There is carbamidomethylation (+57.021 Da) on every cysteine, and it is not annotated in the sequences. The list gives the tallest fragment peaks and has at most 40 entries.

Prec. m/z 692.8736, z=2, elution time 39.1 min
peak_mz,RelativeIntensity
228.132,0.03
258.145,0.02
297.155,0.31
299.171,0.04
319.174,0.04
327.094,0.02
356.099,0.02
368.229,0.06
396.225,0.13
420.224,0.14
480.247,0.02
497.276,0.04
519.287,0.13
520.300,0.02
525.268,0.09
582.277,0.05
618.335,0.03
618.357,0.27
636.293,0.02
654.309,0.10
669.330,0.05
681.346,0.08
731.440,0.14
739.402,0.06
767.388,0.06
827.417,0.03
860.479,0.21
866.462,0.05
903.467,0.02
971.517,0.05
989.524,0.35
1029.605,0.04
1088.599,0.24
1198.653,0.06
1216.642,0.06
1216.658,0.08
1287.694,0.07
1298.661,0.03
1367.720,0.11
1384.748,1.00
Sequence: PAQVEEIVVTGSR - 99%
Molecular formula: C59H101N17O21; Precursor mass error: -2.3 ppm; Intensity explained: 86%; Protein: TonB-dependent receptor (CCNA_02910, A0A0H3CBS1); Residues: 35-47; Organism: Caulobacter vibrioides; Termini: one end was not made by the enzyme
Annotated peaks: p at 1384.748; y9 at 989.524; b3 at 297.155; y6 at 618.357; y10 at 1088.599; y8 at 860.479; y7 at 731.440; y4 at 420.224; b4 at 396.225; y5 at 519.287; b6 at 654.309; b5 at 525.268; y11 at 1216.658; y12 at 1287.694; y11-18 at 1198.653; a7 at 739.402; b7 at 767.388; a4 at 368.229; b8 at 866.462; y9-18 at 971.517; internal AQV at 299.171; y3 at 319.174; a5 at 497.276; internal VTG at 258.145; b6-18 at 636.293

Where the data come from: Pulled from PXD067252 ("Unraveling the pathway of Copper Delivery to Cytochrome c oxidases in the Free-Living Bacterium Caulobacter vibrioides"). Source organism: Caulobacter vibrioides NA1000. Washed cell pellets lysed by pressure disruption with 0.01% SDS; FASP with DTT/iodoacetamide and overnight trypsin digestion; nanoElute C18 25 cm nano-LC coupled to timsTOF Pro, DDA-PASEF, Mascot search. Sample details: strain: NA1000; material: whole cells. Protease: trypsin. Tandem mass spectra were obtained on timsTOF Pro.